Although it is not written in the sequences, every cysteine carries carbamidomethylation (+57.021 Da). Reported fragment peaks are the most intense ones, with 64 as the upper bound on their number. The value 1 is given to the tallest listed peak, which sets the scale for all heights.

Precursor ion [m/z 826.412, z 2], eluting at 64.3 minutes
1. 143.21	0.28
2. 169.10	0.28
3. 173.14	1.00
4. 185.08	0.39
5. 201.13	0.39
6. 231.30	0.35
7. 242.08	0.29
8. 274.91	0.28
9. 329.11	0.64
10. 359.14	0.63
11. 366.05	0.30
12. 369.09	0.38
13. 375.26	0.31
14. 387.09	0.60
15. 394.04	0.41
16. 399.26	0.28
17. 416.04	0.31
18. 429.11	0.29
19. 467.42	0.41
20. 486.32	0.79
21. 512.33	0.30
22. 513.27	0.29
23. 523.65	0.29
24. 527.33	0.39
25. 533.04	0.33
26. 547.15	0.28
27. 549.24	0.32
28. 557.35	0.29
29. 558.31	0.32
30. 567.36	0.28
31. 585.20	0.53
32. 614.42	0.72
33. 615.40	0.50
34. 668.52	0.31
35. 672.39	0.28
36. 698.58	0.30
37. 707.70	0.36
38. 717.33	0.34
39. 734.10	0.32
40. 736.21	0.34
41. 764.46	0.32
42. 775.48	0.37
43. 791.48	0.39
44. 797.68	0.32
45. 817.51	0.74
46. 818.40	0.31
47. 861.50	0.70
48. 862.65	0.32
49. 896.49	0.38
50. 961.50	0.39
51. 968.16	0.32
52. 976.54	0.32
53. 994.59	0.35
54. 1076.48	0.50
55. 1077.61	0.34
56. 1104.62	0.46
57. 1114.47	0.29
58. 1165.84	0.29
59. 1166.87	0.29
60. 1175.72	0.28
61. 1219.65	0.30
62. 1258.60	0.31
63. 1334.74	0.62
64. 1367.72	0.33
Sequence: FGIDDQDYLVSLTR[+10.0083] [near certain, 99%]
Calculated mass: 1650.8129 Da
Share of listed intensity explained: 26%
Bonds covered: 10 of 13
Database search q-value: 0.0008
Precursor neutral mass: 1650.809 Da
Stretches of unproven order: F1-I3, L12-T13
Peak annotations: y1 (185.08) | y3 (399.26) | y4 (486.32) | y5 (585.20) | y6 (698.58) | y7 (861.50) | y8 (976.54) | y9 (1104.62) | y10 (1219.65) | y11 (1334.74) | b7 (791.48) | y5-H2O (567.36) | prec-H2O(2+) (817.51) | y7+i (862.65)

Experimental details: Sampled organism(s): Homo sapiens. Sample conditions: strain: HEK293 Flp-In T-REx; material: whole cell lysate; medium: SILAC DMEM high glucose with 10% dialyzed FBS; time: 72 h after siRNA transfection; silac mix: TRABD siRNA versus non-targeting siRNA. Digestion of the proteins employed trypsin. Mass spectrometer: Orbitrap Ascend. Fragmentation method: HCD. Fragment tolerance: 0.5 m/z.